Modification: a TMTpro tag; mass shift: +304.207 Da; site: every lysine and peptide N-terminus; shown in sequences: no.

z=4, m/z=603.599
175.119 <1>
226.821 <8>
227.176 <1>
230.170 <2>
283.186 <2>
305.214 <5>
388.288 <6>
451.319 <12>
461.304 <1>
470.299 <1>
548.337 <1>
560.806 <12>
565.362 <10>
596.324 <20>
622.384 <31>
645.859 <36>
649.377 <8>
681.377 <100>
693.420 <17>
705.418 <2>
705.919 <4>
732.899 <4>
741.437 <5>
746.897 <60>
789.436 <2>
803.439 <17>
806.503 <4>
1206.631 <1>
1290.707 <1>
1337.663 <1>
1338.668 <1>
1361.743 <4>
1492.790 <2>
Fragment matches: y1+ = 451.319; y2+ = 565.362; y2++ = 283.186; y3+ = 622.384; y4+ = 693.420; y5+ = 806.503; b7++ = 560.806; b8++ = 596.324; b9+ = 1290.707; b9++ = 645.859; b10+ = 1361.743; b10++ = 681.377; b11+ = 1492.790; b11++ = 746.897; b12++ = 803.439; y2-NH3+ = 548.337; internal LL = 227.176; whole tag = 305.214
ID: NYRPVADAVAMLLAGNK (confidence 99%)
Modified residues: only the fixed ones
Formula: C95[13C]14H181N25[15N]4O29S
Matched intensity: 87%

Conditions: Digestion of the proteins employed trypsin. Source instrument: Orbitrap Fusion Lumos.